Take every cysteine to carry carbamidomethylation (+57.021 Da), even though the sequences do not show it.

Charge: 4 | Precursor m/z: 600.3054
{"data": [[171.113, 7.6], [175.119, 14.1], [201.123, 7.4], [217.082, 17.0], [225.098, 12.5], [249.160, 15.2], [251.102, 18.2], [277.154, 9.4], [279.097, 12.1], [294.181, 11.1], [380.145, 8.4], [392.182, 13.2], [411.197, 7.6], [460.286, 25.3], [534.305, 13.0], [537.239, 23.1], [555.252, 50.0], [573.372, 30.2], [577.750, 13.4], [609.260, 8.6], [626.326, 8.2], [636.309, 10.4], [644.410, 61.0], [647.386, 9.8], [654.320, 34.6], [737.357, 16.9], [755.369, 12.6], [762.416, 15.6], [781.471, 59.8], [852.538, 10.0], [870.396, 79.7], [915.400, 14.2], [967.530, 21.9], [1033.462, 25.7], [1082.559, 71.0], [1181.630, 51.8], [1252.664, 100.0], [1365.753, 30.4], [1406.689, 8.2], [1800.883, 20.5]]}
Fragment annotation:
ion	m/z
y1 +R	175.119
y4 +TLA	460.286
y5 +I	573.372
y6 +A	644.410
y7 +H	781.471
y9 +DA	967.530
y10 +D	1082.559
y11 +V	1181.630
y12 +A	1252.664
y13 +L	1365.753
b2 +HS	225.098
b4 +SV	411.197
b6 +SG	555.252
b7 +V	654.320
b8 +T	755.369
b9 +D	870.396
b10 +Y	1033.462
b6-H2O	537.239
b7-H2O	636.309
b8-H2O	737.357
a7	626.326
int AV	171.113
int VT	201.123
int TD	217.082
int YL-CO	249.160
int DY-CO	251.102
int YL	277.154
int DY	279.097
int TDY	380.145
int DYL	392.182
ID: HSSVSGVTDYLAVDDAHAITLAR - 0.99
PTMs: none
Intensity explained: 87%
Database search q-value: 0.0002
Precursor neutral mass: 2397.192 Da
Stretches of unproven order: H1-S2, S3-V4, S5-G6, D15-A16, T20-A22

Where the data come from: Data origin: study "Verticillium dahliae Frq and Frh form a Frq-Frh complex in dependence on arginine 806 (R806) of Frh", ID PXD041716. The sample comes from Verticillium dahliae JR2. Sample conditions: strain: JR2; material: mycelium; medium: simulated xylem medium; time: 2 days; extract: GFP pull-down eluate. The peptides result from digestion with trypsin. Acquisition instrument: Q Exactive HF. Fragments with a clear isotope pattern were recalculated as singly charged ions.